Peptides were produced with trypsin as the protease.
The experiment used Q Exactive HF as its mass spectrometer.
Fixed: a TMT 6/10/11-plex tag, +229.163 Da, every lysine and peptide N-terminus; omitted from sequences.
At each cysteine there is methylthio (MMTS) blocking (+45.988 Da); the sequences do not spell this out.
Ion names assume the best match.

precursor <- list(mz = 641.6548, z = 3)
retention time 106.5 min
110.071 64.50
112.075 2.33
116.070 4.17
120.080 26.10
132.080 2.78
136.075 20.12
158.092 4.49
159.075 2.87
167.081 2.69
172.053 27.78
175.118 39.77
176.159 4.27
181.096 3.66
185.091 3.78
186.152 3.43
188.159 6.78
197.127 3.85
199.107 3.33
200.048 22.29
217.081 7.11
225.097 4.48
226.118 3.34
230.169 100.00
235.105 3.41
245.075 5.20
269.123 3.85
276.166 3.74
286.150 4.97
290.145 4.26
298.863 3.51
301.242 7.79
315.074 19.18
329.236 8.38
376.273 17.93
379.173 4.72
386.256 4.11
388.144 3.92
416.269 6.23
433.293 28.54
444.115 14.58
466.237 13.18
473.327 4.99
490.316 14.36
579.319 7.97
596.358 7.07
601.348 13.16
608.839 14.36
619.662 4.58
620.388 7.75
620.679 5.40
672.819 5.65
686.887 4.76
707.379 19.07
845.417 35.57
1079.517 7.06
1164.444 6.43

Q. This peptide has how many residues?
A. A total of 14 residues.

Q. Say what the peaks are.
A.
m/z 175.118: y1 +R
m/z 466.237: y3 +YQ
m/z 579.319: y4 +L
m/z 707.379: y5 +Q
m/z 329.236: b1 +V
m/z 416.269: b2 +S
m/z 601.348: b4 +GQ
m/z 845.417: b6 +ED
m/z 1079.517: b8 +FS
m/z 672.819: b10 2+ +HQ
m/z 158.092: y1-NH3
m/z 286.150: y2-NH3
m/z 301.242: a1
m/z 217.081: internal ED-CO
m/z 225.097: internal SH
m/z 235.105: internal FS
m/z 245.075: internal ED
m/z 110.071: imm. H
m/z 120.080: imm. F
m/z 136.075: imm. Y
m/z 230.169: whole tag

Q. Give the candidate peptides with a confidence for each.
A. VSGQEDFSHQLYQR
How sure: 99%

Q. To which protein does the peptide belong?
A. Protein angel homolog 1 (Angel1, Q8VCU0, Mus musculus), residues 458 to 471; it is shared, with other genes numbering 1.

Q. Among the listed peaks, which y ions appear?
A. y1, y3, y4 and y5.